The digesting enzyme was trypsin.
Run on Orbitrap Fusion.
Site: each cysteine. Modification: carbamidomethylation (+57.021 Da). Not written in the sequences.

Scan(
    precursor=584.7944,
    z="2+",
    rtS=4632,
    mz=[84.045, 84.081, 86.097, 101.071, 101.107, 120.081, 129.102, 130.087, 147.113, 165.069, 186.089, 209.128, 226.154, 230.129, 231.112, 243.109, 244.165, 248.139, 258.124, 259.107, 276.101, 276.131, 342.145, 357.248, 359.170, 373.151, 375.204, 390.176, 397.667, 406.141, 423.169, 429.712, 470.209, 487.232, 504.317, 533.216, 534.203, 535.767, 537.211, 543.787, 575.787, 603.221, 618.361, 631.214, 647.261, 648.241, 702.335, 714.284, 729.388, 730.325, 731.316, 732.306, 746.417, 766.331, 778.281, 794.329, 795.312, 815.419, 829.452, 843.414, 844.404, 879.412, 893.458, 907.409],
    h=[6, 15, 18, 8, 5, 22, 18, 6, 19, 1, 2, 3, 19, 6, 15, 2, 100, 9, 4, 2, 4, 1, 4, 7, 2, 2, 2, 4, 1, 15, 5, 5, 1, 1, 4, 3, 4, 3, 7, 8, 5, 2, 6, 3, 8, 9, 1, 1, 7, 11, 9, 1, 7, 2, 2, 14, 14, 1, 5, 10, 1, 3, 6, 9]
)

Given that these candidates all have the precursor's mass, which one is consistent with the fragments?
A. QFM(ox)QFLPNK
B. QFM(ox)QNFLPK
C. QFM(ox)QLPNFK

Option B: QFM(ox)QNFLPK. Ion types: b and y; matched: 6 for A, 9 for B and 6 for C.

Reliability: 99%
Assigned peaks: 84.05: Imm-Q-NH3; 84.08: Imm-K-NH3; 86.10: Imm-L/I; 101.07: a1; 101.11: Imm-K; 120.08: Imm-F; 129.10: y1-H2O; 130.09: y1-NH3; 147.11: y1; 226.15: y2-H2O; 243.11: QN internal; 244.17: y2; 248.14: a2; 258.12: b2-H2O; 259.11: b2-NH3; 276.10: M(ox)Q internal; 276.13: b2; 357.25: y3; 359.17: b3-CH4SO; 375.20: NFL internal; 390.18: QNF internal; 406.14: b3-NH3; 423.17: b3; 487.23: b4-CH4SO; 504.32: y4; 533.22: b4-H2O; 534.20: b4-NH3; 537.21: FM(ox)QN internal; 575.79: parent-H2O++; 618.36: y5; 647.26: b5-H2O; 648.24: b5-NH3; 729.39: y6-NH3; 746.42: y6; 794.33: b6-H2O; 795.31: b6-NH3; 829.45: y7-CH4SO; 893.46: y7; 907.41: b7-H2O